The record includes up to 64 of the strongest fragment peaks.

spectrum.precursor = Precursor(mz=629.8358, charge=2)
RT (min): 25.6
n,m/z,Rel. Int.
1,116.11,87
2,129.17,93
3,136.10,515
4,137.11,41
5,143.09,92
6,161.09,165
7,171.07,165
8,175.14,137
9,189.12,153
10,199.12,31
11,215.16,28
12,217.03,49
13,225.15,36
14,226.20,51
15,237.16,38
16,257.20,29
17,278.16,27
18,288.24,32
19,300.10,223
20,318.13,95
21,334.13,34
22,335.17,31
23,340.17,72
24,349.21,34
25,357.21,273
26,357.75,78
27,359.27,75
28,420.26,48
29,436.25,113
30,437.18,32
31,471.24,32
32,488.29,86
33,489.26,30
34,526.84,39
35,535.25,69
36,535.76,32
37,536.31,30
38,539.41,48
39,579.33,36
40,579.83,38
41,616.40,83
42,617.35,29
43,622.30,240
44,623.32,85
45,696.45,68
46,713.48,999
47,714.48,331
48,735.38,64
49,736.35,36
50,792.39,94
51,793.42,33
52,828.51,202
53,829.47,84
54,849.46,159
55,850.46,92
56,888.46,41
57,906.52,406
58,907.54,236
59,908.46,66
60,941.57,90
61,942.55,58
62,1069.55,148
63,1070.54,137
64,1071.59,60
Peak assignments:
ion	m/z
a2	161.09
b2-H2O	171.07
y1	175.14
b2	189.12
y2	288.24
b3-H2O	300.10
b3	318.13
y6++	357.21
y3	359.27
y4	488.29
y4 iso1	489.26
y10++	579.33
y5	616.40
y5 iso1	617.35
y6-NH3	696.45
y6	713.48
y6 iso1	714.48
y7	828.51
y7 iso1	829.47
y8	941.57
y8 iso1	942.55
Hits:
- TSELDPKEAIR 0.99
Elemental formula: C53H91N15O20
Precursor error: +0.4 ppm
Bonds covered: 10 of 10
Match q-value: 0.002
Protein match: Ribosomal protein (CHLRE_02g088900v5, A8I8Z4)
Residues: 78-88
Neutral mass: 1257.657 Da

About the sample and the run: Organism of origin: Chlamydomonas reinhardtii. Sample details: material: cells; genotype: expressing Venus-3xFLAG-tagged chloroplast protein; treatment: anti-FLAG affinity purification; medium: TP medium, air bubbling, 150 umol photons m-2 s-1 light; extract: FLAG pull-down eluate, in-gel tryptic digest. The protease here was trypsin. Instrument = Orbitrap Fusion Lumos. Fragment tolerance: 0.5 m/z.